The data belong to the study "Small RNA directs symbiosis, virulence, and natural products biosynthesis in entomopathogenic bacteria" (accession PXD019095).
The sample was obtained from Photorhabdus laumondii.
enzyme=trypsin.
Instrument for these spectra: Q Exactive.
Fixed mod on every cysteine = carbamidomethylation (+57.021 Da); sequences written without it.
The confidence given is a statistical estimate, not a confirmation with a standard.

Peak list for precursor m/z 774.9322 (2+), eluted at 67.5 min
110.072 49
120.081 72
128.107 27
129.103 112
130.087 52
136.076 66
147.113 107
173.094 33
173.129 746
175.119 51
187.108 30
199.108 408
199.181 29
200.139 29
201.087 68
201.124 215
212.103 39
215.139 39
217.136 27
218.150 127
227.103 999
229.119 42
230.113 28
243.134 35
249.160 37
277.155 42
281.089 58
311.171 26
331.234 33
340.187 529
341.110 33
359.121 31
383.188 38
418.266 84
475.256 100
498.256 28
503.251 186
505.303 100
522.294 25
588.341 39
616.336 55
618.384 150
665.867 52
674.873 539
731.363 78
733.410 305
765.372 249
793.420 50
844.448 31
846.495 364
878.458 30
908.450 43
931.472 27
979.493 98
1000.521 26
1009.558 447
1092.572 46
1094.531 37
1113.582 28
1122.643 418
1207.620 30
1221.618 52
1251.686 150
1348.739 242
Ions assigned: 129.103 y1-H2O, 130.087 y1-NH3, 136.076 imm(Y), 147.113 y1, 173.129 a2, 199.108 PE-CO internal, 200.139 y2-H2O, 201.124 b2, 215.139 EL-CO internal, 218.150 y2, 227.103 PE internal, 229.119 ID internal, 243.134 EL internal, 249.160 LY-CO internal, 277.155 LY internal, 331.234 y3, 340.187 PEL internal, 418.266 y4, 503.251 PELY internal, 505.303 y5, 522.294 b5-H2O, 616.336 PELYI internal, 618.384 y6, 665.867 y12-H2O(2+), 674.873 y12(2+), 731.363 PELYID internal, 733.410 y7, 846.495 y8, 931.472 b8, 1009.558 y9, 1113.582 b10-H2O, 1122.643 y10, 1251.686 y11, 1348.739 y12
Assignment: TVPELYIDLSSIAK - almost certain
Calculated monoisotopic mass: 1547.8447 Da
Matched intensity: 82%
Bonds covered: 12 of 13
Species: Photorhabdus laumondii
Observed mass: 1547.850 Da
Order not shown by the fragments: T1-V2